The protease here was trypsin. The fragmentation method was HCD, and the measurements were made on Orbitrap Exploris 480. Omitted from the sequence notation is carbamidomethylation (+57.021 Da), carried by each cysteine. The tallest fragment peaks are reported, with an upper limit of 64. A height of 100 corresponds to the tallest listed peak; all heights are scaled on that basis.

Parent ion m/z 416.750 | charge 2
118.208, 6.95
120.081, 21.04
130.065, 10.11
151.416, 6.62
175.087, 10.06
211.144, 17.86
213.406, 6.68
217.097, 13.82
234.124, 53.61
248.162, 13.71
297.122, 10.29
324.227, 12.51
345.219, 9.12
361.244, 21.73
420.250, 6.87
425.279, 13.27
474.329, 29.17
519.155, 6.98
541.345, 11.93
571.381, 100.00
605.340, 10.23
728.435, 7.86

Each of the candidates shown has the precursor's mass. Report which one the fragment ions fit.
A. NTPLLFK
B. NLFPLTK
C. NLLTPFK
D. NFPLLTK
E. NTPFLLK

NFPLLTK, option D.

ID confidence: 0.95
Interpreted peaks:
m/z 248.16: y2
m/z 361.24: y3
m/z 474.33: y4
m/z 571.38: y5
m/z 234.12: a2
m/z 211.14: PL internal
m/z 324.23: PLL internal
m/z 425.28: PLLT internal
m/z 120.08: imm F